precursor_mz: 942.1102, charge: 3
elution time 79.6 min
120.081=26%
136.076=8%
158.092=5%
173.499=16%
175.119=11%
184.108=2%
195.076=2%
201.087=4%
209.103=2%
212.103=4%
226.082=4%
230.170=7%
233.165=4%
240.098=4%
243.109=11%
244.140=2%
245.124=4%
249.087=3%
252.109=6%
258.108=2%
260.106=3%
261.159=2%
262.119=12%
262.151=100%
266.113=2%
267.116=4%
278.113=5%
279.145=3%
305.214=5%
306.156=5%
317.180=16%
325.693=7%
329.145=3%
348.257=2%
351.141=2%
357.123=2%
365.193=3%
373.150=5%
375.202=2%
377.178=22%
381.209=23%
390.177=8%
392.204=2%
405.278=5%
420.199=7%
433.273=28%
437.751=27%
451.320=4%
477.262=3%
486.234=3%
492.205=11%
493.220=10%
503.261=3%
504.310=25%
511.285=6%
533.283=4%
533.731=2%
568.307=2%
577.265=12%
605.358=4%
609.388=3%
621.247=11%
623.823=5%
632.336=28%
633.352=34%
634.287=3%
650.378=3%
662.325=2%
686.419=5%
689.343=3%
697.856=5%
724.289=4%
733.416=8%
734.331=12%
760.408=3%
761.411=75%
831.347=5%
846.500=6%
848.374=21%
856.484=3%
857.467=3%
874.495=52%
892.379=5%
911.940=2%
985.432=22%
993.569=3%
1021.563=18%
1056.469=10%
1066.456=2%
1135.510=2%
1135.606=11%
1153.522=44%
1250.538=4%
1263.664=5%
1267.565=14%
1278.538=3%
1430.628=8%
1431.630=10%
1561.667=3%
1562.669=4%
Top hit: [+304.2071]-QAEQLFNQMYNPAHNIEDDSR - near certain
Modified residues: a TMTpro tag on the N-terminus; Explained intensity: 78%; Backbone bonds with an ion: 20 of 20; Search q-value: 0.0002; Taxon: Rattus norvegicus; Neutral mass: 2823.309 Da; Stretches of unproven order: none
Fragment assignments: imm F (120.08); imm Y (136.08); y1-17 (158.09); y1 (175.12); NP-28 internal (184.11); AE internal (201.09); AH internal (209.10); NP internal (212.10); LF-28 internal (233.17); EQ-18 internal (240.10); NQ internal (243.11); y2-18 (244.14); y2-17 (245.12); HN internal (252.11); EQ internal (258.11); QM internal (260.11); LF internal (261.16); FN internal (262.12); y2 (262.15); YN internal (278.11); whole tag (305.21); PAH internal (306.16); AEQ internal (329.15); HNI internal (365.19); LFN internal (375.20); y3 (377.18); FNQ internal (390.18); a1 (405.28); NPAH internal (420.20); b1 (433.27); y4 (492.21); y8^2+ (493.22); QLFN internal (503.26); b2 (504.31); PAHNI internal (533.28); y10^2+ (577.27); a3 (605.36); y5 (621.25); b3 (633.35); y11^2+ (634.29); PAHNIE internal (662.33); a4 (733.42); y6 (734.33); b4 (761.41); y7-17 (831.35); a5 (846.50); y7 (848.37); b5-18 (856.48); b5-17 (857.47); b5 (874.50); y8 (985.43); a6 (993.57); b6 (1021.56); y9 (1056.47); y10-18 (1135.51); b7 (1135.61); y10 (1153.52); y11-17 (1250.54); b8 (1263.66); y11 (1267.57); y12 (1430.63); y12 iso1 (1431.63); y13 (1561.67); y13 iso1 (1562.67)

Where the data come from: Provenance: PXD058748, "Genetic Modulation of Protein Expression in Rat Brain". Organism(s): Rattus norvegicus. The enzyme used for digestion was trypsin. Measured on Orbitrap Fusion (HCD).